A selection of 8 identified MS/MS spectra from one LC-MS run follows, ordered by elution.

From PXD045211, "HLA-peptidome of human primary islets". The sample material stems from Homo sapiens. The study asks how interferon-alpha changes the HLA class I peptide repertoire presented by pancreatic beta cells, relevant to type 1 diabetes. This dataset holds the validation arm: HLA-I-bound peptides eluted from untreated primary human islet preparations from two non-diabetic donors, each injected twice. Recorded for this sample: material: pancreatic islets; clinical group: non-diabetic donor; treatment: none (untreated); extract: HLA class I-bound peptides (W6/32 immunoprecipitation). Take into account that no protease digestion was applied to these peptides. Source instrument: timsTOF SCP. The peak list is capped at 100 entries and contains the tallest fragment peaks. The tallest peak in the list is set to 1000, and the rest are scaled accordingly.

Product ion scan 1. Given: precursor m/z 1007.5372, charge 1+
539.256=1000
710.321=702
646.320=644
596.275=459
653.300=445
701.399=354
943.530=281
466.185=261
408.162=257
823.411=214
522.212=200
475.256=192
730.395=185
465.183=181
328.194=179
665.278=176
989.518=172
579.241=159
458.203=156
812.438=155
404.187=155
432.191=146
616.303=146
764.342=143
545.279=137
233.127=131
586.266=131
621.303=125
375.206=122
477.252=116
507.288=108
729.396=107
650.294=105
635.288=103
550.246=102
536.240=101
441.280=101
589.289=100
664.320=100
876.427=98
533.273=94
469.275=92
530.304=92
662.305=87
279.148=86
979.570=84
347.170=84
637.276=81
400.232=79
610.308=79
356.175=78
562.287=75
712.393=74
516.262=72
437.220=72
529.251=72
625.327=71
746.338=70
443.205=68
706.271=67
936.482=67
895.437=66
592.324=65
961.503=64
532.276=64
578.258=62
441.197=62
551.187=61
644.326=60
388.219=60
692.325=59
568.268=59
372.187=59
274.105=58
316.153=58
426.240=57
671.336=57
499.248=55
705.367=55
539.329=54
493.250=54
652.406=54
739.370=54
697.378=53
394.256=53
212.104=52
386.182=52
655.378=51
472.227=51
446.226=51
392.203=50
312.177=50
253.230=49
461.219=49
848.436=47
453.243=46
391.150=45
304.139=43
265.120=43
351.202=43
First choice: ALLGGGPYM(ox)L (0.99)
Monoisotopic mass: 1006.5158 Da
Error: +14.1 ppm
Matched intensity: 47%
From protein: Epithelial splicing regulatory protein 2 (ESRP2, Q9H6T0)
Species: Homo sapiens
Neutral mass: 1006.530 Da
What each peak is: [(279.15, "y2"), (539.26, "y4"), (596.28, "y5"), (653.30, "y6"), (710.32, "y7"), (823.41, "y8"), (936.48, "y9"), (469.28, "b6"), (729.40, "b8"), (876.43, "b9"), (475.26, "y4-CH4SO"), (532.28, "y5-CH4SO"), (646.32, "y7-CH4SO"), (394.26, "b5-H2O"), (812.44, "b9-CH4SO"), (441.28, "a6"), (701.40, "a8"), (848.44, "a9"), (943.53, "precursor-CH4SO"), (989.52, "precursor-H2O"), (212.10, "internal-GGP"), (408.16, "internal-PYM(ox)"), (465.18, "internal-GPYM(ox)")]

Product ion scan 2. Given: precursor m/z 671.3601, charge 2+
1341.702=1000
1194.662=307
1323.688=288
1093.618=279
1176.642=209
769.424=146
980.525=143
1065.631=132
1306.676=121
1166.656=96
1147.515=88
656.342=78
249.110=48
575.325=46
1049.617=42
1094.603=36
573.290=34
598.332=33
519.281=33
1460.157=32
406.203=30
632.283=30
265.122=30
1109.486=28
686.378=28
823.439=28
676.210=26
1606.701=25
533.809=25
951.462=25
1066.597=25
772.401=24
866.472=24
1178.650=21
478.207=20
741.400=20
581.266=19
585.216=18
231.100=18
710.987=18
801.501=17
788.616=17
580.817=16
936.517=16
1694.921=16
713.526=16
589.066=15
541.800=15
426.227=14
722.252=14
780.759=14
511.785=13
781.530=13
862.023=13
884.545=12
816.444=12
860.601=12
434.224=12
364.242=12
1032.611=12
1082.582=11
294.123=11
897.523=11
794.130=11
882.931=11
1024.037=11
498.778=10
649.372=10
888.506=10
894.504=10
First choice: YEILHLPNLTE (0.99)
Monoisotopic mass: 1340.6976 Da
Error: +6.0 ppm
Matched intensity: 69%
From protein: Immunoglobulin G-binding protein A (spa, P38507)
Species: Staphylococcus aureus
Neutral mass: 1340.706 Da
What each peak is: [(249.11, "y2"), (573.29, "y5"), (686.38, "y6"), (823.44, "y7"), (936.52, "y8"), (1049.62, "y9"), (1178.65, "y10"), (406.20, "b3"), (519.28, "b4"), (656.34, "b5"), (769.42, "b6"), (866.47, "b7"), (980.53, "b8"), (1093.62, "b9"), (1194.66, "b10"), (231.10, "y2-H2O"), (580.82, "y10-H2O++"), (1176.64, "b10-H2O"), (265.12, "a2"), (1065.63, "a9"), (1166.66, "a10"), (1341.70, "precursor"), (364.24, "internal-ILH"), (1094.60, "b9 13C")]

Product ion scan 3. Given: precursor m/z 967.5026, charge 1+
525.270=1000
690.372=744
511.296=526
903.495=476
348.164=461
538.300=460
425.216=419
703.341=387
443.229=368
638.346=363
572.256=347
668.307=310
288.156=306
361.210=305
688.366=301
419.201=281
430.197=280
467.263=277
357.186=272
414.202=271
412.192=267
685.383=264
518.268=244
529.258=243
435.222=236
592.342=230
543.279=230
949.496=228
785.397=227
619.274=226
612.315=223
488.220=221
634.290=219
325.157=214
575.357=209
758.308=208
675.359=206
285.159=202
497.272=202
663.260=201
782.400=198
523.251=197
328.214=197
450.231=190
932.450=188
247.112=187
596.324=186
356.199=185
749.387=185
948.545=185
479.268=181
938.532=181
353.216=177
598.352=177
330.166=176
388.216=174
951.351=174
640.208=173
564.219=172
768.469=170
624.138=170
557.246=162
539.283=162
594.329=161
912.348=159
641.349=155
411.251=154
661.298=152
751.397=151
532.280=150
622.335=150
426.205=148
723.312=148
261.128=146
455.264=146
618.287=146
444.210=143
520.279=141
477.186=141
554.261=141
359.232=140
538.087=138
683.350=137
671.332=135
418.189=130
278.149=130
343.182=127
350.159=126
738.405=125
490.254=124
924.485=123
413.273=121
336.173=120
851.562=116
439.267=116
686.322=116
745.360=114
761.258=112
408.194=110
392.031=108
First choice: GNIASIM(ox)VF (0.99)
Monoisotopic mass: 966.4845 Da
Error: +11.2 ppm
Matched intensity: 27%
From protein: Serine/threonine-protein phosphatase 6 catalytic subunit (PPP6C, O00743)
Species: Homo sapiens
Neutral mass: 966.495 Da
What each peak is: [(412.19, "y3"), (525.27, "y4"), (612.32, "y5"), (683.35, "y6"), (285.16, "b3"), (356.20, "b4"), (443.23, "b5"), (703.34, "b7"), (425.22, "b5-H2O"), (426.21, "b5-NH3"), (538.30, "b6-H2O"), (539.28, "b6-NH3"), (686.32, "b7-NH3"), (785.40, "b8-NH3"), (675.36, "a7"), (903.50, "precursor-CH4SO"), (949.50, "precursor-H2O"), (348.16, "internal-SIM(ox)"), (419.20, "internal-ASIM(ox)")]

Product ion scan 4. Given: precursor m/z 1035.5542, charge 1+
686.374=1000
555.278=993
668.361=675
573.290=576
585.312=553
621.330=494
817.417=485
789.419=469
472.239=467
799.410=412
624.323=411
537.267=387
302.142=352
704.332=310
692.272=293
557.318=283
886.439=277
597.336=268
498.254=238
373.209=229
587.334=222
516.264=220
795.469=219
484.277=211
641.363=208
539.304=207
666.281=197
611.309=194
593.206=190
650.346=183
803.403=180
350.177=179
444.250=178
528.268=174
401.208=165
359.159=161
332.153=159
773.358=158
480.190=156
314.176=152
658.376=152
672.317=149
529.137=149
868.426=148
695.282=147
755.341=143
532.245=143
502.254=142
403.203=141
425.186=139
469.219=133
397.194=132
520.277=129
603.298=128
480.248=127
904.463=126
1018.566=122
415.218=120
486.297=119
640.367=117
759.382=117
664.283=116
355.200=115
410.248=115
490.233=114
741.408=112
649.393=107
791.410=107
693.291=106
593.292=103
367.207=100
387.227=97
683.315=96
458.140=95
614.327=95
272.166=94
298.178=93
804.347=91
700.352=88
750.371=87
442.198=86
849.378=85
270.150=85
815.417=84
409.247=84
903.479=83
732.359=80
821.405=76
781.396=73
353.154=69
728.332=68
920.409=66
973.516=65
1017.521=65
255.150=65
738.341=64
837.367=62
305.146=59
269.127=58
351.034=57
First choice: TLAETGLMSL (0.99)
Monoisotopic mass: 1034.5318 Da
Error: +14.6 ppm
Matched intensity: 41%
From protein: Tumor protein p53-inducible protein 11 (TP53I11, O14683)
Species: Homo sapiens
Neutral mass: 1034.547 Da
What each peak is: [(350.18, "y3"), (520.28, "y5"), (621.33, "y6"), (750.37, "y7"), (821.41, "y8"), (415.22, "b4"), (516.26, "b5"), (573.29, "b6"), (686.37, "b7"), (817.42, "b8"), (904.46, "b9"), (732.36, "y7-H2O"), (803.40, "y8-H2O"), (498.25, "b5-H2O"), (555.28, "b6-H2O"), (668.36, "b7-H2O"), (799.41, "b8-H2O"), (886.44, "b9-H2O"), (387.23, "a4"), (658.38, "a7"), (789.42, "a8"), (1017.52, "precursor-H2O"), (272.17, "internal-TGL"), (314.18, "internal-LAE"), (359.16, "internal-AETG"), (401.21, "internal-ETGL"), (403.20, "internal-TGLM")]

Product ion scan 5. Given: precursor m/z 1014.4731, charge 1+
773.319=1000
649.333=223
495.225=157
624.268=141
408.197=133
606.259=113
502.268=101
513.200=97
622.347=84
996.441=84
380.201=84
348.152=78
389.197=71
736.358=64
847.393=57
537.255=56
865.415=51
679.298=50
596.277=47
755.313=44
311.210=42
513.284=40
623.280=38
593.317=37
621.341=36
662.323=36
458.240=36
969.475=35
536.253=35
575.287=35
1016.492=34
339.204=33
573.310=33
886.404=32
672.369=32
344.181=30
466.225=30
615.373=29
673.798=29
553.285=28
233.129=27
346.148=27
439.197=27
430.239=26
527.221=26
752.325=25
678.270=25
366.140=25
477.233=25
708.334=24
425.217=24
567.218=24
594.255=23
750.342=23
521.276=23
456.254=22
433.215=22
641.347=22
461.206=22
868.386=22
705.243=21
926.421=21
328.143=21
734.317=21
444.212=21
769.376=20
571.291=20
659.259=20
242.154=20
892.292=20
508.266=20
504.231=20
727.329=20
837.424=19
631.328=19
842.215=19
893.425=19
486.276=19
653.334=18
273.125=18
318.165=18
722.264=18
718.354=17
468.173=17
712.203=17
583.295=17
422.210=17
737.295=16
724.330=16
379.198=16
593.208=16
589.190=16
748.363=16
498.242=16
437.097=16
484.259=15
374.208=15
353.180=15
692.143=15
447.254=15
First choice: GALPYFSEM (0.99)
Monoisotopic mass: 1013.4528 Da
Error: +12.8 ppm
Matched intensity: 54%
From protein: Integrator complex subunit 11 (INTS11, Q5TA45)
Species: Homo sapiens
Neutral mass: 1013.466 Da
What each peak is: [(366.14, "y3"), (513.20, "y4"), (773.32, "y6"), (886.40, "y7"), (242.15, "b3"), (339.20, "b4"), (502.27, "b5"), (649.33, "b6"), (736.36, "b7"), (865.42, "b8"), (755.31, "y6-H2O"), (868.39, "y7-H2O"), (484.26, "b5-H2O"), (631.33, "b6-H2O"), (718.35, "b7-H2O"), (847.39, "b8-H2O"), (311.21, "a4"), (621.34, "a6"), (837.42, "a8"), (996.44, "precursor-H2O"), (374.21, "internal-LPY"), (408.20, "internal-PYF"), (495.23, "internal-PYFS"), (521.28, "internal-LPYF"), (527.22, "internal-YFSE"), (624.27, "internal-PYFSE")]

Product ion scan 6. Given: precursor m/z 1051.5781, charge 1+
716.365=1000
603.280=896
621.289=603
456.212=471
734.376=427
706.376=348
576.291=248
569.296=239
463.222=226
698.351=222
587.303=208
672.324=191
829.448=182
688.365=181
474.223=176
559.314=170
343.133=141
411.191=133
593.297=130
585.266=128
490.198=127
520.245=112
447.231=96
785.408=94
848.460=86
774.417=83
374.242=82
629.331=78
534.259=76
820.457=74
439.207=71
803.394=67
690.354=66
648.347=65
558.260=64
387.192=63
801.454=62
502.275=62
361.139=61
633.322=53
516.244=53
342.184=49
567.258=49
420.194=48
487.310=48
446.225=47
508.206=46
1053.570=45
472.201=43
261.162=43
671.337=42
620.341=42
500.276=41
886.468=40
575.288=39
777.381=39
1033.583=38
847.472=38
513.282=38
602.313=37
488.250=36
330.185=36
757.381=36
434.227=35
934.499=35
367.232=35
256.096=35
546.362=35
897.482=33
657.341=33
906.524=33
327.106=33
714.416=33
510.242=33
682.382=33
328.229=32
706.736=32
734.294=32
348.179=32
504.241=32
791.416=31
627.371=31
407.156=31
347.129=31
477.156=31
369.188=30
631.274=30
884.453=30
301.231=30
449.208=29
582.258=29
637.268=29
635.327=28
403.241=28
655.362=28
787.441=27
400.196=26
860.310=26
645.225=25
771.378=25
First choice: FLSDGTIISV (0.99)
Monoisotopic mass: 1050.5597 Da
Error: +10.6 ppm
Matched intensity: 43%
From protein: U3 small nucleolar RNA-associated protein 4 homolog (UTP4, Q969X6)
Species: Homo sapiens
Neutral mass: 1050.571 Da
What each peak is: [(791.42, "y8"), (261.16, "b2"), (463.22, "b4"), (520.25, "b5"), (621.29, "b6"), (734.38, "b7"), (847.47, "b8"), (934.50, "b9"), (886.47, "y9-H2O"), (603.28, "b6-H2O"), (716.37, "b7-H2O"), (829.45, "b8-H2O"), (593.30, "a6"), (706.38, "a7"), (1033.58, "precursor-H2O"), (328.23, "internal-TII"), (361.14, "internal-SDGT"), (387.19, "internal-DGTI")]

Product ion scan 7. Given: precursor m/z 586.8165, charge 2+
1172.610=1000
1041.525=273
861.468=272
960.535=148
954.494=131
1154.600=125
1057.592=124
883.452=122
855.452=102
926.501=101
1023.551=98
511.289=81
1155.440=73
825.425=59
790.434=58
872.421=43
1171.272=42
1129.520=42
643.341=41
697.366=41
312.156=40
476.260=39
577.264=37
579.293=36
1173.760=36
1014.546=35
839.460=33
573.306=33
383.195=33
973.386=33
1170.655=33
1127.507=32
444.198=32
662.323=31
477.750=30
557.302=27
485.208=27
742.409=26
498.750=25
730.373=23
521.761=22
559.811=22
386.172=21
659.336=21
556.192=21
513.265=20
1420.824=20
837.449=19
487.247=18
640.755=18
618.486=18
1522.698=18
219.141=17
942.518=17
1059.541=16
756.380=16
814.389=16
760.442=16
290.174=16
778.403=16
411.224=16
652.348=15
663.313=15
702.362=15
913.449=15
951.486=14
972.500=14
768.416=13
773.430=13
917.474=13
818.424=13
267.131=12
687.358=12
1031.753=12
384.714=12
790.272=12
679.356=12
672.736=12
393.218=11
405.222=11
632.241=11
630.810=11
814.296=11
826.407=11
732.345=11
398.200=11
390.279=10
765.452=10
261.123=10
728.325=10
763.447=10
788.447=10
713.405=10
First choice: DPVAKWWASL (0.99)
Monoisotopic mass: 1171.6026 Da
Error: +13.5 ppm
Matched intensity: 62%
From protein: Sterol regulatory element-binding protein 1 (SREBF1, P36956)
Species: Homo sapiens
Neutral mass: 1171.618 Da
What each peak is: [(219.14, "y2"), (290.17, "y3"), (476.26, "y4"), (662.32, "y5"), (790.43, "y6"), (861.47, "y7"), (960.54, "y8"), (1057.59, "y9"), (312.16, "b3"), (383.20, "b4"), (511.29, "b5"), (697.37, "b6"), (883.45, "b7"), (954.49, "b8"), (477.75, "b8++"), (1041.53, "b9"), (942.52, "y8-H2O"), (679.36, "b6-H2O"), (855.45, "a7"), (926.50, "a8"), (1172.61, "precursor"), (768.42, "internal-PVAKWW")]

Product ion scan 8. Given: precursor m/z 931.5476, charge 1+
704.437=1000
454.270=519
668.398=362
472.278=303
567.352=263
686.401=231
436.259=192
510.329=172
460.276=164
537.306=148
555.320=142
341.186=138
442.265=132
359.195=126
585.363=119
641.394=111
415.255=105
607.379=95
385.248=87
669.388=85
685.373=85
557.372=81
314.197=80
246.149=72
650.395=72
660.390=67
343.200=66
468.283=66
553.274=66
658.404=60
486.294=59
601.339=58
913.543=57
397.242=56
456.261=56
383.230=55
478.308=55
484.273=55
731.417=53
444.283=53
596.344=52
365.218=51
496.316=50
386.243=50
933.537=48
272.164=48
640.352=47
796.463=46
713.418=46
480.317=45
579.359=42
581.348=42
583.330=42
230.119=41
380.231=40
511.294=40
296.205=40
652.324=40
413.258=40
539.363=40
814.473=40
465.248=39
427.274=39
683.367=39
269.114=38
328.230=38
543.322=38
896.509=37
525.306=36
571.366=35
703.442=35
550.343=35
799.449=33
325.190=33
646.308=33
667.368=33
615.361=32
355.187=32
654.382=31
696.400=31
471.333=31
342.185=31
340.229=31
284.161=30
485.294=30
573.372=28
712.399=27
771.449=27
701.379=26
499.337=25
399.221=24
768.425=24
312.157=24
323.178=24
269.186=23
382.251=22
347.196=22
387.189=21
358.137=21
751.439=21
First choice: SIASLLTQV (0.99)
Monoisotopic mass: 930.5386 Da
Error: +1.9 ppm
Matched intensity: 42%
From protein: Plasma protease C1 inhibitor (SERPING1, P05155)
Species: Homo sapiens
Neutral mass: 930.540 Da
What each peak is: [(246.15, "y2"), (347.20, "y3"), (460.28, "y4"), (573.37, "y5"), (660.39, "y6"), (731.42, "y7"), (272.16, "b3"), (359.20, "b4"), (472.28, "b5"), (585.36, "b6"), (686.40, "b7"), (814.47, "b8"), (442.27, "y4-H2O"), (713.42, "y7-H2O"), (341.19, "b4-H2O"), (454.27, "b5-H2O"), (567.35, "b6-H2O"), (668.40, "b7-H2O"), (796.46, "b8-H2O"), (444.28, "a5"), (557.37, "a6"), (913.54, "precursor-H2O"), (325.19, "internal-LTQ-H2O"), (328.23, "internal-LLT"), (343.20, "internal-LTQ"), (385.25, "internal-IASL"), (415.26, "internal-SLLT"), (342.19, "b4-H2O 13C")]